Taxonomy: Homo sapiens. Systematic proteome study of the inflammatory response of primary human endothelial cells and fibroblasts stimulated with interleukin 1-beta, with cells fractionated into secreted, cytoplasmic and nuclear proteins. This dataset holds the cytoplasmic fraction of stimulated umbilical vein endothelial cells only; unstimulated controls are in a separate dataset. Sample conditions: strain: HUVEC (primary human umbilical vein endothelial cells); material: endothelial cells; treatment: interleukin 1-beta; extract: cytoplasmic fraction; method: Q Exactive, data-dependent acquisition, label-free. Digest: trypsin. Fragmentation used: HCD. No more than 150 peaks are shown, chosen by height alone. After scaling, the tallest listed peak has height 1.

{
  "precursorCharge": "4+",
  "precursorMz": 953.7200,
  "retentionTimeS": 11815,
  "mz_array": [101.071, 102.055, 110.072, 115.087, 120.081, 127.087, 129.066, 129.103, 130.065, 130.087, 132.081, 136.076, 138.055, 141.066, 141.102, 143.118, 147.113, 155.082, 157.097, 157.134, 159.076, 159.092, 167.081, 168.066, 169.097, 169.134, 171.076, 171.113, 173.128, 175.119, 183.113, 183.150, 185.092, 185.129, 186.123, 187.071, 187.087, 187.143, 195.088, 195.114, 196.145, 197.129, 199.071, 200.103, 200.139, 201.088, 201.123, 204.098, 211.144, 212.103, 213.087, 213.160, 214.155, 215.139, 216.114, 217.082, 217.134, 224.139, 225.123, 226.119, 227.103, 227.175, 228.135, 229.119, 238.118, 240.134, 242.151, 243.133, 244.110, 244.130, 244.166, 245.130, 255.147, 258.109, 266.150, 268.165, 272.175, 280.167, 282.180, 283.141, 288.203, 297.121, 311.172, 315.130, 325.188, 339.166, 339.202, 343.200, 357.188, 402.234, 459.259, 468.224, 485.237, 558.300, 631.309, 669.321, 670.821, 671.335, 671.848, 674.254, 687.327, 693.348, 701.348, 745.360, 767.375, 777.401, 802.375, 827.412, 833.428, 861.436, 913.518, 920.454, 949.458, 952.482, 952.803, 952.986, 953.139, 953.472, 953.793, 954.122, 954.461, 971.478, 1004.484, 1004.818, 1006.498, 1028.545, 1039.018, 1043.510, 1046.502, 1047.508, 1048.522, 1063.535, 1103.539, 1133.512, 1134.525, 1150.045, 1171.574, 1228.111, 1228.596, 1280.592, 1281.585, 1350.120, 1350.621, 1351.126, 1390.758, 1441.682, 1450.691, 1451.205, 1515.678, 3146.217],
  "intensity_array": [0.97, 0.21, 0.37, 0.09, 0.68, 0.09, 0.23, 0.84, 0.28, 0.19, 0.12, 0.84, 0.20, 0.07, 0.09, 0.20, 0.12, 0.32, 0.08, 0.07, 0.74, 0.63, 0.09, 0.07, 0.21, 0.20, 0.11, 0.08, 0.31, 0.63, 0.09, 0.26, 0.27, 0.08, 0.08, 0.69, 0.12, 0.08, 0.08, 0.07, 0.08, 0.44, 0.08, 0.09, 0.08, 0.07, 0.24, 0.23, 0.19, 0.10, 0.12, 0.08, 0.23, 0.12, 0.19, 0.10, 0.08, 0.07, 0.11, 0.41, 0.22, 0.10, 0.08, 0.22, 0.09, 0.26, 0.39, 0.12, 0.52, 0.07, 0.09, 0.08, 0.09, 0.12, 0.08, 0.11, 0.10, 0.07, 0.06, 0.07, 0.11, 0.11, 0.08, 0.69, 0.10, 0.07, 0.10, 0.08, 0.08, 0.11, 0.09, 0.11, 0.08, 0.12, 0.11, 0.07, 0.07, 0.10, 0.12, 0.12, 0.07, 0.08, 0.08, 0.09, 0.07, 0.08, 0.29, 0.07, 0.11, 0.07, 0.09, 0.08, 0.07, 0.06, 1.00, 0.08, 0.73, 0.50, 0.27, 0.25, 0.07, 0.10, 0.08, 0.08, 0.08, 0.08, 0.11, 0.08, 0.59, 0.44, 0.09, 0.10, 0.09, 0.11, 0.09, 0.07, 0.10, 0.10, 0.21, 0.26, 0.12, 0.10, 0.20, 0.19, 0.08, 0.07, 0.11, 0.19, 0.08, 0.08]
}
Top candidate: DAQIGWIQTVEDLHERVPEKADFSPFGNSQGPSR via the M+1 peak
Chance of being right: 90%
Modified residues: none; Elemental formula: C167H252N48O55; Theoretical neutral mass: 3809.8398 Da; Intensity explained: 35%; From protein: Rab3 GTPase-activating protein non-catalytic subunit (RAB3GAP2, Q9H2M9); Location: 427-460; Measured neutral mass: 3810.851 Da (M+1 peak)
Assignments: 175.12 y1, 631.31 y6, 745.36 y7, 802.38 y8, 949.46 y9, 1046.50 y10, 1133.51 y11, 1280.59 y12, 1171.57 y21++, 1228.11 y22++, 1350.12 y24++, 187.07 b2, 315.13 b3, 485.24 b5, 200.10 y4-NH3++, 1441.68 y26-NH3++, 297.12 b3-H2O, 767.38 b7-NH3, 159.08 a2, 953.47 precursor++++, 283.14 internal-QGP, 325.19 internal-IQT-H2O, 343.20 internal-IQT, 101.07 imm(Q), 102.06 imm(E), 110.07 imm(H), 120.08 imm(F), 159.09 imm(W), 1047.51 y10 13C, 1134.53 y11 13C, 1281.59 y12 13C, 1350.62 y24++ 13C, 1351.13 y24++ 13C2